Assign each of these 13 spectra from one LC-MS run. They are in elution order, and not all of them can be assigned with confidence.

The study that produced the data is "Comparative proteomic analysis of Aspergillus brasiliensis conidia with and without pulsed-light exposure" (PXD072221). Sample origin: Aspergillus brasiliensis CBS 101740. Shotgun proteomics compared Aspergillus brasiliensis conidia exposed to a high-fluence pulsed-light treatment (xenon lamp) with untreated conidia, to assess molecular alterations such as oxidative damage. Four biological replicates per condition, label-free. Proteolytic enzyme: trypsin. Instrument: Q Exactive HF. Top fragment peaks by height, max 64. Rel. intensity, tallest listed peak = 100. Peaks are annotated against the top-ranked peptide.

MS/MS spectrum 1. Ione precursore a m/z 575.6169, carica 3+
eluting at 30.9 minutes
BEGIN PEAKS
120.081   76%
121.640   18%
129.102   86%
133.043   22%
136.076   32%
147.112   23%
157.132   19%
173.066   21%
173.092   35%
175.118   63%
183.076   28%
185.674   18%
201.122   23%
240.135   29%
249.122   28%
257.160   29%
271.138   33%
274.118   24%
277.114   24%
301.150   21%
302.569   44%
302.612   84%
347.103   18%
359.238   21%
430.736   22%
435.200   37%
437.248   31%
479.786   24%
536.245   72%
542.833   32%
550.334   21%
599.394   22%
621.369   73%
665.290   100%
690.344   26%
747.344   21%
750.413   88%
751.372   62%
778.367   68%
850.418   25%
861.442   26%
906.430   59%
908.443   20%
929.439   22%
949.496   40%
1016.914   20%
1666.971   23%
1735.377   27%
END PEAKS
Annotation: {"147.112": "y1", "435.200": "y3", "536.245": "y4", "665.290": "y5", "778.367": "y6", "906.430": "y8", "277.114": "b2", "690.344": "b6", "129.102": "y1-H2O", "257.160": "y2-H2O", "929.439": "b9-NH3", "249.122": "a2", "301.150": "int(KGD)", "120.081": "immonium F", "133.043": "immonium C(cam)"}
Top candidate: FEKGDLQGAIETC(+57.02)QK picked at isotope +1
Posterior probability: 0.99
Other contenders: none close
Stretches of unproven order: F1-E2, K3-L6, G8-A9, C13-Q14

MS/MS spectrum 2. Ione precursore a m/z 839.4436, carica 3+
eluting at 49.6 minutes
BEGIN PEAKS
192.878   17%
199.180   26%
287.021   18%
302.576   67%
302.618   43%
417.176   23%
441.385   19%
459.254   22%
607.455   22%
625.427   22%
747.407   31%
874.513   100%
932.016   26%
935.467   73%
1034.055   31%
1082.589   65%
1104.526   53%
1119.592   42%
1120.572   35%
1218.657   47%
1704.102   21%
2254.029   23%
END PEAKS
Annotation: {"874.513": "y16²⁺", "932.016": "y17²⁺", "1034.055": "y19²⁺", "1082.589": "y20²⁺", "935.467": "b18-NH3²⁺", "417.176": "int(PGFD)"}
Top candidate: YSTPGFDPTAVRPIISPSQTRPK picked at isotope +1
Posterior probability: 0.60
Other contenders: other (0.40)

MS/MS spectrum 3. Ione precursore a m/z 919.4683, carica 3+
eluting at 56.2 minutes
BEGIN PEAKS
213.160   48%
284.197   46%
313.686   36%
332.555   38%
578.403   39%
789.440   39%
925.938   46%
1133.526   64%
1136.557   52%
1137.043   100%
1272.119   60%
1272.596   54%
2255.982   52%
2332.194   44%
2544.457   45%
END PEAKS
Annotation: {"789.440": "y7", "1136.557": "y21²⁺", "1272.119": "y24²⁺", "213.160": "b2", "284.197": "b3"}
Top candidate: VIAAEPEVTHFDTIVGDGDC(+57.02)GVGLKR picked at isotope +1
Posterior probability: 0.60
Other contenders: other (0.40)

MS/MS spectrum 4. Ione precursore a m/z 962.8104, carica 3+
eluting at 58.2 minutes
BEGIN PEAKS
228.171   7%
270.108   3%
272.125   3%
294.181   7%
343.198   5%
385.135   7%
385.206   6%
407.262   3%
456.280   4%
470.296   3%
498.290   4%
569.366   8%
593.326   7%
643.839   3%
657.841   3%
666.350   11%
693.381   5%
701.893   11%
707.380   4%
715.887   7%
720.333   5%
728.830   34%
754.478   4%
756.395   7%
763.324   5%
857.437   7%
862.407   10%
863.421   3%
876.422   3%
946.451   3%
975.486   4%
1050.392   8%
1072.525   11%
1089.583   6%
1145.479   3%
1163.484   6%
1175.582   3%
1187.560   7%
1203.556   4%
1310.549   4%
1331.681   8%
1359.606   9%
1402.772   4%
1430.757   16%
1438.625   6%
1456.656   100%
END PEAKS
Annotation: none
Top candidate: unknown

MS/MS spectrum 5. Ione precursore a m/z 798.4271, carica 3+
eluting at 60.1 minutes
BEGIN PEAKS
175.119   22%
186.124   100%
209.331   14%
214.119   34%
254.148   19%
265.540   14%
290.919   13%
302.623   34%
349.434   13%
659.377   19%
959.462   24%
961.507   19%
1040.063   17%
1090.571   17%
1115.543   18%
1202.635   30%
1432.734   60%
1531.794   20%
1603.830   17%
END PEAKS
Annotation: {"659.377": "y6", "1202.635": "y12", "1432.734": "y14", "1531.794": "y15", "961.507": "y19²⁺", "214.119": "b2", "186.124": "a2"}
Top candidate: NVTGVFATAVTEGSIQASEGGIRK picked at isotope +1
Posterior probability: 0.90
Other contenders: none close
Stretches of unproven order: N1-V2, T3-V5, F6-A9, T11-E12, G13-S18, E19-K24

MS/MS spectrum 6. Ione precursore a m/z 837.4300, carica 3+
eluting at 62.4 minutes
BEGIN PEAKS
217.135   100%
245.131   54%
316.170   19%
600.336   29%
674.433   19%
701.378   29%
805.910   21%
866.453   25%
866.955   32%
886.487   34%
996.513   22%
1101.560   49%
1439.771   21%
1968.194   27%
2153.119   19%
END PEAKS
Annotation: {"600.336": "y5", "701.378": "y6", "886.487": "y8", "866.453": "y16²⁺", "996.513": "y18²⁺", "245.131": "b2", "316.170": "b3", "217.135": "a2", "866.955": "y16²⁺ isotope"}
Top candidate: MLASN(+0.98)FLAQSEALM(+15.99)VGKTPEQVK picked at isotope +1
Posterior probability: 0.70
Other contenders: MLASNFLAQSEALM(+15.99)VGKTPEQVK picked at isotope +2 (0.20)
Either deamidation, or the instrument picked a heavier isotope.

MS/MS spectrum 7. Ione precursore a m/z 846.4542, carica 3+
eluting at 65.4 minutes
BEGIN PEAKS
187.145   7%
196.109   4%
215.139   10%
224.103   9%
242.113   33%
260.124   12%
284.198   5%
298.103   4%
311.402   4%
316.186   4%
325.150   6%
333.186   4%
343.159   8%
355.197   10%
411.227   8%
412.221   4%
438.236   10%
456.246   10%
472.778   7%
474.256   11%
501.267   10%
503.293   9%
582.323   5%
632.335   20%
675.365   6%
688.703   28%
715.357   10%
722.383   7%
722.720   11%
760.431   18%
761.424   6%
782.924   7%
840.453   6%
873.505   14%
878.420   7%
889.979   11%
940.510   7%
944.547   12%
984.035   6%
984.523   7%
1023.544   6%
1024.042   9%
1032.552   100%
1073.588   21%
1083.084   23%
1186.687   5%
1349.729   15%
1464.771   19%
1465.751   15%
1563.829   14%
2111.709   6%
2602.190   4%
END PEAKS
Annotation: {"284.198": "b3", "944.547": "b8", "472.778": "b8²⁺", "1073.588": "b9", "1186.687": "b10", "1024.042": "b18²⁺"}
Top candidate: LVAYERLVELFSPASPHHSLNR picked at isotope +2
Posterior probability: 0.55
Other contenders: other (0.45)

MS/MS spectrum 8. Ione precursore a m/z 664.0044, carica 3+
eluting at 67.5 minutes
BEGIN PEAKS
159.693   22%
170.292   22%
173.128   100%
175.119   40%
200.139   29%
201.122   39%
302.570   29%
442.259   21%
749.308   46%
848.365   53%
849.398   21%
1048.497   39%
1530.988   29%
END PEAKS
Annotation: none
Top candidate: no peptide assigned

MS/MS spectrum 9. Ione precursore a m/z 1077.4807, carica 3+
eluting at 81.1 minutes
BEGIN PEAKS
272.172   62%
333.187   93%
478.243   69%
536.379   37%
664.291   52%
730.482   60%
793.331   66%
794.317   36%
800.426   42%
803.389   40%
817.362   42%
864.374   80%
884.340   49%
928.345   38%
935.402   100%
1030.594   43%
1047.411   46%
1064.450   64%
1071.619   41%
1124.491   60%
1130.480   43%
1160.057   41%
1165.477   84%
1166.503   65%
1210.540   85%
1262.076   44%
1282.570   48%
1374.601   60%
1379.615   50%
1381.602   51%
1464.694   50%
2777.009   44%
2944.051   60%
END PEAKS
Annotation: {"333.187": "y3", "664.291": "y6", "793.331": "y7", "864.374": "y8", "935.402": "y9", "1064.450": "y10", "1165.477": "y11", "1379.615": "y13", "803.389": "b7", "1047.411": "y10-NH3"}
Top candidate: LGLDEQFPGVEEADGEYTLTEAAETDDGTR picked at isotope +2
Posterior probability: 0.85
Other contenders: other (0.15)
Stretches of unproven order: L1-F7, P8-Y17, T18-L19, T25-D27, G28-R30

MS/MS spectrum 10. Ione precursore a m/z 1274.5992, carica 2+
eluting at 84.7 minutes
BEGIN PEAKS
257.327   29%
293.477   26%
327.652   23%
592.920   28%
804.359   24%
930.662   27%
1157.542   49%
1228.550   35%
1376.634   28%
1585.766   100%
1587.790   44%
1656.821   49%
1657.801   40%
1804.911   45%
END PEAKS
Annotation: {"1157.542": "y9", "1656.821": "y14", "1585.766": "b15"}
Top candidate: QAWNDGAFAPLFAPVYQNMSYR picked at isotope +2
Posterior probability: 0.50
Other contenders: QAWN(+0.98)DGAFAPLFAPVYQNMSYR picked at isotope +1 (0.10); other (0.40)
Either deamidation, or the instrument picked a heavier isotope.

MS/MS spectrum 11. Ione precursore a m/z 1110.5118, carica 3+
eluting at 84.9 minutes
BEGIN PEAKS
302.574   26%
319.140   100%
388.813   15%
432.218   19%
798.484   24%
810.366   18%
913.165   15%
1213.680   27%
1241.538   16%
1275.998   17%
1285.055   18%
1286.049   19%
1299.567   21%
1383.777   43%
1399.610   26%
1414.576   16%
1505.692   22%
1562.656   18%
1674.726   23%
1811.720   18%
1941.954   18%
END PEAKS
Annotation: {"810.366": "y6", "1299.567": "y10", "1414.576": "y11", "1674.726": "y13", "1285.055": "y22²⁺", "319.140": "b3", "432.218": "b4"}
Top candidate: NGFLVEVGDTDAVAQHLFDLC(+57.02)TDDDLYER picked at isotope +2
Posterior probability: 0.90
Other contenders: none close
Stretches of unproven order: N1-F3, V5-V7, G8-H16, L17-F18, L20-D23, D24-R29

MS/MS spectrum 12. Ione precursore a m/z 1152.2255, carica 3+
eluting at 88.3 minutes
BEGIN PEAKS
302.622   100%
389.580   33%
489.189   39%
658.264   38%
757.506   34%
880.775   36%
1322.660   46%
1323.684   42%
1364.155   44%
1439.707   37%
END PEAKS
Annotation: {"1323.684": "y11", "1322.660": "y23²⁺", "1439.707": "y25²⁺", "489.189": "b5"}
Top candidate: DTSNASSFGFDVTSSQRETLAFLAQVEYNLR picked at isotope +1
Posterior probability: 0.60
Other contenders: other (0.40)

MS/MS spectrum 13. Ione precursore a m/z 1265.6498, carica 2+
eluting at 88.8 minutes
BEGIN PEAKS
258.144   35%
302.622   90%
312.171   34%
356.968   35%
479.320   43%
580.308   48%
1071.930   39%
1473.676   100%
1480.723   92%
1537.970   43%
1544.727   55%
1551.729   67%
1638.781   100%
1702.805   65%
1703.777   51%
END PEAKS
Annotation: {"580.308": "y4", "1544.727": "y12", "1702.805": "y14", "258.144": "b3", "1480.723": "y12-CH4SO"}
Top candidate: GTVLIETISAAFEM(+15.99)DEIIYELR picked at isotope +1
Posterior probability: 0.60
Other contenders: other (0.40)